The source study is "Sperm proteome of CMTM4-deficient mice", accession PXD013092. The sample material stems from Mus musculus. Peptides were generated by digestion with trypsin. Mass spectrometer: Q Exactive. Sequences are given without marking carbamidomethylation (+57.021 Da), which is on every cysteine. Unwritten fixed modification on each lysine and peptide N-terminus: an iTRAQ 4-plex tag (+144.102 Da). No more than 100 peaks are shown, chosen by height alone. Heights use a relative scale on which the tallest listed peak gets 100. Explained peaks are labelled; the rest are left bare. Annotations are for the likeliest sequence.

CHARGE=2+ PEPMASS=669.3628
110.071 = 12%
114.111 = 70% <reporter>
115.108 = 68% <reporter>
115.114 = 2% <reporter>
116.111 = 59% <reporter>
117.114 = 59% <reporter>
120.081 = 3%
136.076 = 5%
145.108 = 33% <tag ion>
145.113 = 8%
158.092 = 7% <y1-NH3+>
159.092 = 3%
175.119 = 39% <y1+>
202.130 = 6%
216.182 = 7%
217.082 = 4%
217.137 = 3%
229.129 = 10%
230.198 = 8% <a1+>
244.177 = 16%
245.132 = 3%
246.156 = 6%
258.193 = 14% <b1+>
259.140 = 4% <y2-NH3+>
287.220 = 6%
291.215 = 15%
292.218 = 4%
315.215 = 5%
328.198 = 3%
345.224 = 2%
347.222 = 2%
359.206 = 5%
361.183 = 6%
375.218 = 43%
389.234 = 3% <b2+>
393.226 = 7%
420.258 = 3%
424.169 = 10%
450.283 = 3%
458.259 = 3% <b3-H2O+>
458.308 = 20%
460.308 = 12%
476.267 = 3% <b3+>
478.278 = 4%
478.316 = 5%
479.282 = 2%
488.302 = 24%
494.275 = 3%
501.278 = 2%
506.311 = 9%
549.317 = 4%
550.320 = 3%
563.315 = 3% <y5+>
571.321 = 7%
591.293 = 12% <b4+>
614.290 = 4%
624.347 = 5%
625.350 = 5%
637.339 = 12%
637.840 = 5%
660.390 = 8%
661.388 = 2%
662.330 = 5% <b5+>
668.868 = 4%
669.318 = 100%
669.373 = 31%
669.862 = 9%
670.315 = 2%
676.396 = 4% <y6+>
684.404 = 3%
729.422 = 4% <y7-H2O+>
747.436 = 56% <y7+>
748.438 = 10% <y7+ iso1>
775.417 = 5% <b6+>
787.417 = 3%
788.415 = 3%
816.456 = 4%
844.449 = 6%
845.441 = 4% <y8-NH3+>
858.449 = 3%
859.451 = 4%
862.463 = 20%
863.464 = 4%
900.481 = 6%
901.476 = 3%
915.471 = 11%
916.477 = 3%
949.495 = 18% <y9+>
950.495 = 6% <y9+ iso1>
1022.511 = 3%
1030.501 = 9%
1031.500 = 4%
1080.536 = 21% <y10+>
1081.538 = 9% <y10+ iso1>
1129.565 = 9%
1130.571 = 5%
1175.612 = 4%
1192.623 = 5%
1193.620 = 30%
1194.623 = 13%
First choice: LMSN(deam)ALSTVTR 99%
PTMs: deamidation on N4 | Chemical formula: C53[13C]3H100N15[15N]O19S | Precursor mass error: -2.4 ppm | Bonds covered: 7 of 10 | Protein match: Mitochondrial carrier homolog 1 (Mtch1, Q791T5) | Location: 156-166 | Protein's organism: Mus musculus | Precursor neutral mass: 1336.711 Da